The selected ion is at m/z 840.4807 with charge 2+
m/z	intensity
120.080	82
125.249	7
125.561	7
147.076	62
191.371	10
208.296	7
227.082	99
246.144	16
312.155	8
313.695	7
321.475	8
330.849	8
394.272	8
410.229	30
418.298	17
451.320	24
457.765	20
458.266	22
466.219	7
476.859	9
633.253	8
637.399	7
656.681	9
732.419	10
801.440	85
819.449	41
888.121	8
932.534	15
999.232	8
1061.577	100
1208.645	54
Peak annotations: 147.076 y1, 246.144 y2, 418.298 b1, 732.419 b4, 819.449 b5, 932.534 b6, 1061.577 b7, 1208.645 b8, 801.440 b5-H2O, 120.080 immonium F
First choice: [TMTpro]-IGQESLEFILVQ (secure)
Mods: a TMTpro tag on the N-terminus
Molecular formula: C71[13C]7H127N15[15N]2O23
Intensity explained: 60%
From protein: Neural cell adhesion molecule 1 (Ncam1, P13596)
Residues: 496-507
Taxon: Rattus norvegicus
Termini: one end was not made by the enzyme

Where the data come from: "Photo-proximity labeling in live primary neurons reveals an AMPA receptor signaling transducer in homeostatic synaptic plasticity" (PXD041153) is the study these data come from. The biological source of the sample is Rattus norvegicus. The protease here was trypsin. Mass spectrometer used: Orbitrap Exploris 480. Charge deconvolution was applied to those fragments whose charge was readable.